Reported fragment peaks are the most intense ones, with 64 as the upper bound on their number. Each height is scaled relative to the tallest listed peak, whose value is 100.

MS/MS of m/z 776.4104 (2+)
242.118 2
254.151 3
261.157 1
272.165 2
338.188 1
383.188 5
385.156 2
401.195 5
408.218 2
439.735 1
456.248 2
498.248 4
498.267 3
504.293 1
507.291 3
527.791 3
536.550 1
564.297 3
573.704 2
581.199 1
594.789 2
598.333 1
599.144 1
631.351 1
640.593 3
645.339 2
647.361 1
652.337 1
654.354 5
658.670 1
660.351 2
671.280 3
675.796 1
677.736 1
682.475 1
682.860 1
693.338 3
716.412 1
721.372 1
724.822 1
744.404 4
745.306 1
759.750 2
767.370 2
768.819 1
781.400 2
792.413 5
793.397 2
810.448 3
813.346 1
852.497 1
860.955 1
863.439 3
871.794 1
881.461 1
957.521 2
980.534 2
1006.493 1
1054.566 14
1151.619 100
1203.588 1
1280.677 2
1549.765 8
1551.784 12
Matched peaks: y2+ (261.157), y3+ (408.218), y4+ (507.291), y5+ (654.354), y7+ (810.448), y8+ (957.521), y9+ (1054.566), y9++ (527.791), y10+ (1151.619), y11+ (1280.677), b3+ (272.165), b5+ (498.248), y12-NH3++ (682.860), b3-H2O+ (254.151), b4-H2O+ (383.188), b8-H2O+ (781.400), int. PPFGV (498.267), int. PPFGVF (645.339)
Sequence: GITEPPFGVFVFNK, probability 99%
Modified residues: none
Elemental formula: C76H110N16O19
Calculated monoisotopic mass: 1550.8133 Da
Error: -4.6 ppm
Intensity explained: 62%
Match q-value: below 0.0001
Species: Bos taurus

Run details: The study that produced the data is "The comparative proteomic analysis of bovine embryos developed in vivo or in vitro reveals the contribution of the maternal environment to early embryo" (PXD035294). Sample: Bos taurus. The sample: material: pool of 4 embryos; time: blastocyst. Proteolytic enzyme: trypsin. Mass spectrometer: timsTOF.